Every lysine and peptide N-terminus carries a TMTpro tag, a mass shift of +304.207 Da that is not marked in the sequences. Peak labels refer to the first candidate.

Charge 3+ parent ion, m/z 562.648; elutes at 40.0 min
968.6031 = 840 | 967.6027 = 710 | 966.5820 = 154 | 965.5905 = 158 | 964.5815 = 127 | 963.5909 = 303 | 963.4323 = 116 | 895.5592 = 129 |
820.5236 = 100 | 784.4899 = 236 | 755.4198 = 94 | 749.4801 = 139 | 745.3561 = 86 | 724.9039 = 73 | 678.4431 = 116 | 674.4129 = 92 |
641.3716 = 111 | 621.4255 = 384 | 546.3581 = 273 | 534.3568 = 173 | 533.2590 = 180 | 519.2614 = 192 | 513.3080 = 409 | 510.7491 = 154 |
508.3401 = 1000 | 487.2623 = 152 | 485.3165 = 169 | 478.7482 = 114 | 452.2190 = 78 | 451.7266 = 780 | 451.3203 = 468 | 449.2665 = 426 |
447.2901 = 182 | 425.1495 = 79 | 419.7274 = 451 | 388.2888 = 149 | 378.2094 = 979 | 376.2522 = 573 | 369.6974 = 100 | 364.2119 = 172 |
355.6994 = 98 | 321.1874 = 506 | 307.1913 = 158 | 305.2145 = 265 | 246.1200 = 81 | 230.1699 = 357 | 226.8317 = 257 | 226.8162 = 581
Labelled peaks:
451.3203 y1
508.3401 y2
621.4255 y3
784.4899 y4
376.2522 b1
513.3080 b2
641.3716 b3
321.1874 b3++
755.4198 b4
378.2094 b4++
451.7266 b5++
533.2590 b6++
369.6974 b4-NH3++
485.3165 a2
425.1495 internal NM(+15.99)Y
305.2145 tag ion
Peptide matches:
#1 AHQNM(+15.99)YIGK, probability 99%
Mods: oxidation on M5
Elemental formula: C62[13C]14H122N16[15N]4O20S
Theoretical neutral mass: 1684.9216 Da
Matched intensity: 47%
Backbone bonds with an ion: 8 of 8
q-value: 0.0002
Protein's organism: Bdellovibrio bacteriovorus

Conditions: In terms of species, the sample is from Bdellovibrio bacteriovorus HD100. Sample details: strain: HD100 and K-12 MG1655; material: cell pellet; genotype: wild type; medium: Ca/HEPES buffer. Digestion enzyme: trypsin. For these measurements the instrument was Orbitrap Fusion Lumos.